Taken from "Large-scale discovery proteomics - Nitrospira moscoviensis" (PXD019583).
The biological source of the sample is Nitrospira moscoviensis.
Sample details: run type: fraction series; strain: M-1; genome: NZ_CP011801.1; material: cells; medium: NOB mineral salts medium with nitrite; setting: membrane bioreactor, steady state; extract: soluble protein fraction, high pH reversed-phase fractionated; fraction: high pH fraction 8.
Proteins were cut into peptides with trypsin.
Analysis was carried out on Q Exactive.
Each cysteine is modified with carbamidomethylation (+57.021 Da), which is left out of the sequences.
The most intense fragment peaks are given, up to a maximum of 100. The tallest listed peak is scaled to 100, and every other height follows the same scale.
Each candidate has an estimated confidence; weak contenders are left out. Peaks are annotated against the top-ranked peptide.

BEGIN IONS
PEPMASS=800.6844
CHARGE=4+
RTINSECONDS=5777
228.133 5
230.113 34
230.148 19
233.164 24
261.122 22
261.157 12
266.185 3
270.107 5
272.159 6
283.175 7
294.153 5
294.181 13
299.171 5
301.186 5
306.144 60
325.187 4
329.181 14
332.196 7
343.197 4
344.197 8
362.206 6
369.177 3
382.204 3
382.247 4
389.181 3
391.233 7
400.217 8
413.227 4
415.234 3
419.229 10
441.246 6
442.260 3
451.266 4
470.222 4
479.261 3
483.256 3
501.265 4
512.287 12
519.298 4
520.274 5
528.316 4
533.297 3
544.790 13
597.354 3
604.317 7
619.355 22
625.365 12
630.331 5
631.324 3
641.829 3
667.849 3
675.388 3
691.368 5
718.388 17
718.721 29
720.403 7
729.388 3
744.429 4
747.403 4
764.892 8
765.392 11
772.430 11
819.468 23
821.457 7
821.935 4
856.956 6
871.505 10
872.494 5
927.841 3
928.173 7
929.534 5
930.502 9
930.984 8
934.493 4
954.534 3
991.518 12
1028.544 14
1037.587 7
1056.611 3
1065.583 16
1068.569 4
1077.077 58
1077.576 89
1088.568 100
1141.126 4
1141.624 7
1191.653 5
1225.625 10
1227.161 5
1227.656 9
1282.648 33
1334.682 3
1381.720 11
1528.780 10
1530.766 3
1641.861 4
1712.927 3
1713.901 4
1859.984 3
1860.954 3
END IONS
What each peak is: 451.266 (y3), 619.355 (y5), 720.403 (y6), 819.468 (y7), 934.493 (y8), 991.518 (y9), 1088.568 (y10), 544.790 (y10 2+), 1225.625 (y11), 1282.648 (y12), 641.829 (y12 2+), 1381.720 (y13), 691.368 (y13 2+), 1528.780 (y14), 764.892 (y14 2+), 1641.861 (y15), 1712.927 (y16), 856.956 (y16 2+), 1859.984 (y17), 930.502 (y17 2+), 1028.544 (y19 2+), 1077.077 (y20 2+), 718.388 (y20 3+), 1141.126 (y21 2+), 1191.653 (y22 2+), 1227.161 (y23 2+), 927.841 (y26 3+), 306.144 (b3), 419.229 (b4), 520.274 (b5), 747.403 (b7), 604.317 (y11-H2O 2+), 1068.569 (y20-NH3 2+), 630.331 (b6-H2O), 729.388 (b7-H2O), 391.233 (a4), 228.133 (int. QV), 230.113 (int. TQ), 230.148 (int. TK), 233.164 (int. FI-CO), 261.157 (int. FI), 270.107 (int. PGD), 272.159 (int. VAT), 283.175 (int. ATK-H2O), 294.153 (int. VGH), 294.181 (int. PPV), 299.171 (int. QVA), 301.186 (int. ATK), 325.187 (int. ITQ-H2O), 329.181 (int. TQV), 332.196 (int. AFI), 343.197 (int. ITQ), 344.197 (int. PVF), 362.206 (int. FIT), 369.177 (int. PGDV), 400.217 (int. TQVA), 415.234 (int. PVFA), 441.246 (int. PPVF), 470.222 (int. PGDVT), 479.261 (int. FALF), 512.287 (int. PPVFA), 528.316 (int. PVFAL), 625.365 (int. PPVFAL), 675.388 (int. PVFALF), 718.721 (y20 3+ M+1), 765.392 (y14 2+ M+1), 928.173 (y26 3+ M+1), 1077.576 (y20 2+ M+1), 1141.624 (y21 2+ M+1), 1227.656 (y23 2+ M+1)
Peptide call: SAFITQVATKPPVFALFVGHPGDVTPAYLR
Certainty: secure, 99%
Elemental formula: C152H231N37O39; Theoretical neutral mass: 3198.7230 Da; Protein match: GTPase Der (der, A0A0K2GJ36); Location: 397-426; Order taken from the database: S1-F3, Q6-V7, P12-V13, P26-A27, Y28-R30